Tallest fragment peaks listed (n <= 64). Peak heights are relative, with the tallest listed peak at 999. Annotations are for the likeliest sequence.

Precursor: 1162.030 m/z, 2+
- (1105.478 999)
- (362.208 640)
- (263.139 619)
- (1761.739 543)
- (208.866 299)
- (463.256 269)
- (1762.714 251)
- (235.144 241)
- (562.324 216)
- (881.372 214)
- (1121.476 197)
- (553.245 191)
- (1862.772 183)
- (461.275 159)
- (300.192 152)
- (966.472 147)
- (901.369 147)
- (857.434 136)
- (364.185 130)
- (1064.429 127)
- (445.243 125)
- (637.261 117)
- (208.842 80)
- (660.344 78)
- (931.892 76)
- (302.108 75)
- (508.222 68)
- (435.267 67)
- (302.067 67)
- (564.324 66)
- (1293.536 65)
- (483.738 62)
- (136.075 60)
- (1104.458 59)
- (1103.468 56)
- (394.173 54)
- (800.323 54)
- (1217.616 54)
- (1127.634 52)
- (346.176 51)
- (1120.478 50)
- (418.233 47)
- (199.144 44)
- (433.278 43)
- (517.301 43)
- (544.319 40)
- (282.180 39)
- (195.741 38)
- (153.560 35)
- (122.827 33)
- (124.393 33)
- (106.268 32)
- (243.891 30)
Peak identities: 394.173 [y(3) +C[+57.0215]SK], 508.222 [y(4) +N], 637.261 [y(5) +E], 800.323 [y(6) +Y], 901.369 [y(7) +T], 1064.429 [y(8) +Y], 1293.536 [y(10) +TQ], 1761.739 [y(14)], 881.372 [y(14)^2], 1862.772 [y(15) +T], 931.892 [y(15)^2], 263.139 [b(2) +YV], 362.208 [b(3) +V], 461.275 [b(4) +V], 562.324 [b(5) +T], 544.319 [b(5)-H2O], 235.144 [a(2)], 433.278 [a(4)], 199.144 [int VV], 282.180 [int VVT-H2O], 300.192 [int VVT], 136.075 [imm. Y]
Putative peptide: YVVVTPENQTQYTYENC[+57.0215]SK
Posterior probability: 99%
Modifications: carbamidomethylation on C17 | Elemental formula: C101H151N25O36S | Theoretical neutral mass: 2322.0474 Da | Bonds covered: 11 of 18 | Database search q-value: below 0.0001 | Protein: D-alanine--D-alanine ligase (ddl, A0A3Q8C9A4) | Location: 154-172 | Species: Liquorilactobacillus hordei | Precursor neutral mass: 2322.045 Da | Stretches of unproven order: Y1-V2, P6-Q9, T10-Q11, C17-K19

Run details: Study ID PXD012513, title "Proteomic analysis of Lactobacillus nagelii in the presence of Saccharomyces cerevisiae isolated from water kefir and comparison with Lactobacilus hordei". Sample conditions: organism: Liquorilactobacillus hordei; strain: TMW 1.1822; material: whole culture cells; treatment: none (single culture); time: 10 hour; medium: water kefir medium. Peptides were produced with trypsin as the protease. The instrument in this experiment was Q Exactive HF; ions were fragmented by HCD.